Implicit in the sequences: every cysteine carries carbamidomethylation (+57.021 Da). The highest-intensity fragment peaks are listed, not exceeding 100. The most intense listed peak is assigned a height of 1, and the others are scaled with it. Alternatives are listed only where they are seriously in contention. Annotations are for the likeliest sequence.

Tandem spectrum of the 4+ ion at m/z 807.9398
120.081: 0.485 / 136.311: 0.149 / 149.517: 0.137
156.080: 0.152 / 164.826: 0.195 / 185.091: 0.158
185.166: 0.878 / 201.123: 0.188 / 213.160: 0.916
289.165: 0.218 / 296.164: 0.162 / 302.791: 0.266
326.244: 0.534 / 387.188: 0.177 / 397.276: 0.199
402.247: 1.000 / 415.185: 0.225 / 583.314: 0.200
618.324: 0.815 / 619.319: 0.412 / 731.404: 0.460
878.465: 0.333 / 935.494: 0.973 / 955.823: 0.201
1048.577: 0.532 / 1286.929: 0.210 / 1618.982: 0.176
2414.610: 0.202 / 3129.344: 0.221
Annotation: 289.165 y3 | 402.247 y4 | 618.324 y6 | 731.404 y7 | 878.465 y8 | 935.494 y9 | 1048.577 y10 | 213.160 b2 | 326.244 b3 | 185.166 a2 | 185.091 internal PS | 201.123 internal LS | 387.188 internal VATD | 415.185 internal TPSE | 120.081 imm(F)
Assignment: VILVATDLTPSETAQLSLDNVLGFITDLGGR
Reliability: fairly high
Lower-ranked matches: -
PTMs: none; Molecular formula: C143H238N36O48; Protein: Phosphoenolpyruvate-protein phosphotransferase (ptsI, B4EZR7); Protein positions: 156-186; Neutral mass: 3227.730 Da

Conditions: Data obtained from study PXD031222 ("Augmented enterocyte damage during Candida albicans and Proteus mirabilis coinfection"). Species listed for the study: Candida albicans and Proteus mirabilis HI4320. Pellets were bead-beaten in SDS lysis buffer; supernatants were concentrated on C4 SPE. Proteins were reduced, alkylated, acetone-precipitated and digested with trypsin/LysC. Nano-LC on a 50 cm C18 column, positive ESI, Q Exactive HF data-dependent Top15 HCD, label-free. Sample details: strain: HI4320; medium: KBM cell culture medium; treatment: none (unconditioned medium); time: 5 h. The sample was digested using trypsin. Acquisition instrument: Q Exactive HF.